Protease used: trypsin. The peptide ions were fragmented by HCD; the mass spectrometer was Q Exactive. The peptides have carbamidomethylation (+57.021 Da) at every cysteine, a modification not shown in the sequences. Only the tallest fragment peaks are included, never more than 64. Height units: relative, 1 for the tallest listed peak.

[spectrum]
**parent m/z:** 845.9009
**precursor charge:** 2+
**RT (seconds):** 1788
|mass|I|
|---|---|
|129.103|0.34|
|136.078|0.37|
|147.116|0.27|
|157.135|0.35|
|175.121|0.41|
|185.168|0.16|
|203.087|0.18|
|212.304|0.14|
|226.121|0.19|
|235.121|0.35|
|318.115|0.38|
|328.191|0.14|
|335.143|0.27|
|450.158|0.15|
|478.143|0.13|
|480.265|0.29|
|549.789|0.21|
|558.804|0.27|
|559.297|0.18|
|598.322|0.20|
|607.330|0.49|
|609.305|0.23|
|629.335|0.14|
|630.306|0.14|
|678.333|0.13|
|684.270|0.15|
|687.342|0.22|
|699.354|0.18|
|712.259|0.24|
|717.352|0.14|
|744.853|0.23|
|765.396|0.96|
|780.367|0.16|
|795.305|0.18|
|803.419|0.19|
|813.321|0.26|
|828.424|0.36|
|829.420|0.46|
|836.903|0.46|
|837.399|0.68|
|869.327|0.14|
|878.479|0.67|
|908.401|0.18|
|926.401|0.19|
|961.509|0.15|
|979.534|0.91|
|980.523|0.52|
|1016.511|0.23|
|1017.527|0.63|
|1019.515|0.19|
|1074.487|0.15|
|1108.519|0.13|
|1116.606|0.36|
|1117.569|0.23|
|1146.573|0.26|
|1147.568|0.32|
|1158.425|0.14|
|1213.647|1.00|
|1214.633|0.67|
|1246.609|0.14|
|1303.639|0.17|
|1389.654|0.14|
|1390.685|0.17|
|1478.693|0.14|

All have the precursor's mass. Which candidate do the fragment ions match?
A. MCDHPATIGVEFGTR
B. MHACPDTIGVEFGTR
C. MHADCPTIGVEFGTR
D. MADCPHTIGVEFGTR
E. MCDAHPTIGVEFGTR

D fits best.

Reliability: 99%
What each peak is:
- 175.121: y1
- 203.087: b2
- 235.121: internal-PH
- 318.115: b3
- 478.143: b4
- 480.265: y4
- 549.789: y10-H2O^2
- 558.804: y10^2
- 598.322: y11-H2O^2
- 607.330: y11^2
- 609.305: y5
- 678.333: y12-H2O^2
- 684.270: a6
- 687.342: y12^2
- 712.259: b6
- 744.853: y13^2
- 765.396: y7
- 780.367: y14^2
- 795.305: b7-H2O
- 813.321: b7
- 836.903: prec-H2O^2
- 837.399: prec-H2O^2+i
- 878.479: y8
- 908.401: b8-H2O
- 926.401: b8
- 961.509: y9-H2O
- 979.534: y9
- 1116.606: y10
- 1213.647: y11